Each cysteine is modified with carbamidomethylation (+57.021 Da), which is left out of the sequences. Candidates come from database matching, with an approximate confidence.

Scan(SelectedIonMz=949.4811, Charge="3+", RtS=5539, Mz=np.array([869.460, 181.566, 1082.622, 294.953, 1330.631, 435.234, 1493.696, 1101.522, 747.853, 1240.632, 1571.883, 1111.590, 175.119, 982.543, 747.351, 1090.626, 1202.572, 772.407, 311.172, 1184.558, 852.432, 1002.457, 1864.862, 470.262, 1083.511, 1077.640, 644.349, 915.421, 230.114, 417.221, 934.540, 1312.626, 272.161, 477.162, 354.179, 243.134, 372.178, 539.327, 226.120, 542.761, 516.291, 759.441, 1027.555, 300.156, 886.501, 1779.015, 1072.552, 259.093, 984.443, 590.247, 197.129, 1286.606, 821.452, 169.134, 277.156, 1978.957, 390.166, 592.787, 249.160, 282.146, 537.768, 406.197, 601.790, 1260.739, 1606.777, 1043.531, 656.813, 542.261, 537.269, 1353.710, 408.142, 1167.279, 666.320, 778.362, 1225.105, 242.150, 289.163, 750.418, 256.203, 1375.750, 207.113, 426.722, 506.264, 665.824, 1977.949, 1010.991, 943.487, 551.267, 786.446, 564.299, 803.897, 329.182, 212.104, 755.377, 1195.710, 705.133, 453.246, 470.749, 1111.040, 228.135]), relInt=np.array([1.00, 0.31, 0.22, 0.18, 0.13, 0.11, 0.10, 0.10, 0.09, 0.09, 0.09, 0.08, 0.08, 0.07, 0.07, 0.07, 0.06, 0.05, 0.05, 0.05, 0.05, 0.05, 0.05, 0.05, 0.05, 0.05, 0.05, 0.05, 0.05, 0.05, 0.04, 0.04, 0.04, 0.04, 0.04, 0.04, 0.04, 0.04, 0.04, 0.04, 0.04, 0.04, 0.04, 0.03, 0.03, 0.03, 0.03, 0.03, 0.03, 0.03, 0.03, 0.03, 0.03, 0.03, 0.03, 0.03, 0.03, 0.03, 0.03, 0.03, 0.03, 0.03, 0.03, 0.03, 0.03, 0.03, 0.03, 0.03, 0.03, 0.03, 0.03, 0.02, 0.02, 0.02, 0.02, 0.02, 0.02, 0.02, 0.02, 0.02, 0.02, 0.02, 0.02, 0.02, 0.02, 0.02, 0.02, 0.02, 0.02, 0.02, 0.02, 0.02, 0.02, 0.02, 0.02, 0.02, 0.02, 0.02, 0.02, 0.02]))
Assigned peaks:
175.119  y1
212.104  int TQ-H2O
226.120  int PQ
228.135  int QV
230.114  int TQ
243.134  int LE
249.160  int YL-CO
259.093  int EE
277.156  int YL
289.163  y2
311.172  int VTQ-H2O
329.182  int VTQ
354.179  int PQQ
372.178  int LEE
406.197  int YLE
408.142  b3
417.221  y3
426.722  y7-NH3++
435.234  y7++
453.246  int PQQV
477.162  b4-H2O
506.264  int TQYL
516.291  y4
542.261  b9-H2O++
551.267  b9++
590.247  b5-H2O
592.787  b10-H2O++
601.790  b10++
644.349  y5
656.813  b11-H2O++
665.824  b11++
666.320  b11++ 13C
747.351  b12++
747.853  b12++ 13C
755.377  y6-NH3
772.407  y6
778.362  b6
803.897  b13++
852.432  y7-NH3
869.460  y7
915.421  b7
982.543  y8
984.443  b8-H2O
1002.457  b8
1083.511  b9-H2O
1101.522  b9
1111.590  y9
1184.558  b10-H2O
1202.572  b10
1240.632  y10
1312.626  b11-H2O
1330.631  b11
1353.710  y11
1493.696  b12
1606.777  b13
1864.862  b15
1977.949  b16
1978.957  b16 13C
Possible sequences:
* (ac)-SDYSLK(ac)HSVTQYLEEIPQQVQNR 90%
PTMs: acetylation on the N-terminus and acetylation on K6; Formula: C124H192N34O43; Precursor mass error: +11.7 ppm; Share of listed intensity explained: 64%; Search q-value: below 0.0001; Protein match: General transcription and DNA repair factor IIH subunit TFB2 (TFB2, Q02939); Location: 2-24; Observed mass: 2845.421 Da

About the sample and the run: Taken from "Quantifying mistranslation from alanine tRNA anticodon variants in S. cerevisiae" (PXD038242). The sample originates from Saccharomyces cerevisiae. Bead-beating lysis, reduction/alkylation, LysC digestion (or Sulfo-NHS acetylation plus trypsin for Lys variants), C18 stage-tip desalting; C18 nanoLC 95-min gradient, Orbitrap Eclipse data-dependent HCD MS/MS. Conditions of this sample: material: cells; medium: medium lacking leucine and uracil. Digestion enzyme: trypsin. The instrument was Orbitrap Eclipse, and the fragmentation method was HCD.